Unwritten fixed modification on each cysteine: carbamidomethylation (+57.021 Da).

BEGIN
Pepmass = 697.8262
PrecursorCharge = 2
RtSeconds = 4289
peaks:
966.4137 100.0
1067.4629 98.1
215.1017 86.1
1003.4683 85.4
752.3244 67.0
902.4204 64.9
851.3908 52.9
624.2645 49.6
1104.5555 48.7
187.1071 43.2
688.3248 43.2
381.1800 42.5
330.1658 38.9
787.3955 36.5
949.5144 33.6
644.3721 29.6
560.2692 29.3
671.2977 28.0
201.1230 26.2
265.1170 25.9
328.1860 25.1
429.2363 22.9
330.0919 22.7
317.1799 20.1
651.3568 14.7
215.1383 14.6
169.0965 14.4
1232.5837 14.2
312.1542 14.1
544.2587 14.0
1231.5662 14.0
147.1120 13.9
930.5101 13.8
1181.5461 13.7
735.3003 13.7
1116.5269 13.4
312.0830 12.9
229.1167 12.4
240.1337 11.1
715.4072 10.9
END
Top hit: VDLTDVQNESM[+15.9949]K
Reliability: 99%
Other possibilities: none
Mods: oxidation on M11
Molecular formula: C56H95N15O24S
Backbone bonds with an ion: 8 of 11
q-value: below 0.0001
Protein match: Porin (B9G79_08655, A0A1Z3N835)
Stretches of unproven order: V1-D2, N8-E9, S10-M11
Identified fragments:
y(8) 966.4137
y(9) 1067.4629
b(2) 215.1017
y(9)-CH4SO 1003.4683
y(6) 752.3244
y(8)-CH4SO 902.4204
y(7) 851.3908
y(5) 624.2645
a(2) 187.1071
y(6)-CH4SO 688.3248
y(3) 381.1800
DLT internal 330.1658
y(7)-CH4SO 787.3955
y(5)-CH4SO 560.2692
DL-CO internal 201.1230
b(3) 328.1860
b(4) 429.2363
y(3)-CH4SO 317.1799
LT internal 215.1383
DLT-H2O internal 312.1542
b(5) 544.2587
y(1) 147.1120
y(6)-NH3 735.3003
DL internal 229.1167

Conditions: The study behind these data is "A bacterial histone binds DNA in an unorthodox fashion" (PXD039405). The sample: organism: Bdellovibrio bacteriovorus; material: cells; extract: whole cell extract; method: Q Exactive, HCD, 120 min gradient. Protease used: trypsin. Peptides were fragmented with HCD.